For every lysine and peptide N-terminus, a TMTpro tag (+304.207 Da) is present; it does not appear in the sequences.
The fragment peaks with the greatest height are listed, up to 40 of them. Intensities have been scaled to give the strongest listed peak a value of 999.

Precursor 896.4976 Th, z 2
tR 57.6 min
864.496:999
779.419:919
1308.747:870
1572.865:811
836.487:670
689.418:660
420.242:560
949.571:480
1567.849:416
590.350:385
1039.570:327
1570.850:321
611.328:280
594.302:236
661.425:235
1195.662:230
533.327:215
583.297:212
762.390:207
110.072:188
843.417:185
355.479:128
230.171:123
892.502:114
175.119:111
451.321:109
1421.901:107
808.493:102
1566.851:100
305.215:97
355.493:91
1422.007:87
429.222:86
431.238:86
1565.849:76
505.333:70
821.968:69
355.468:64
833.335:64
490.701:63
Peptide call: DLGVFIPAPM[Oxidation]AQGR
Certainty: secure
Mods: oxidation on M10 | Molecular formula: C74[13C]7H131N19[15N]2O22S | Precursor error: +7.4 ppm | Explained intensity: 68% | Cleavages seen: 8 of 13 | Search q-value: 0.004
Interpreted peaks:
864.496:999 = precursor-64^2
779.419:919 = y8-64
1308.747:870 = y13-64
1572.865:811 = none
836.487:670 = b5
689.418:660 = b4
420.242:560 = b1
949.571:480 = b6
1567.849:416 = none
590.350:385 = b3
1039.570:327 = y10-64
1570.850:321 = none
611.328:280 = y6-64
594.302:236 = none
661.425:235 = a4
1195.662:230 = y12-64
533.327:215 = b2
583.297:212 = none
762.390:207 = none
110.072:188 = none
843.417:185 = y8
355.479:128 = none
230.171:123 = none
892.502:114 = y9-64
175.119:111 = y1
451.321:109 = none
1421.901:107 = none
808.493:102 = a5
1566.851:100 = none
305.215:97 = intact tag
355.493:91 = none
1422.007:87 = none
429.222:86 = none
431.238:86 = y4
1565.849:76 = none
505.333:70 = a2
821.968:69 = none
355.468:64 = none
833.335:64 = none
490.701:63 = none

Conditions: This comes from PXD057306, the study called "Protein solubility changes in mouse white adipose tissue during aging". Material from Mus musculus was analysed. Sample details: run type: fraction series; material: white adipose tissue; fraction: basic pH reverse phase fraction 40. Proteolysis: trypsin. Acquisition details: instrument Q Exactive HF, fragmentation HCD.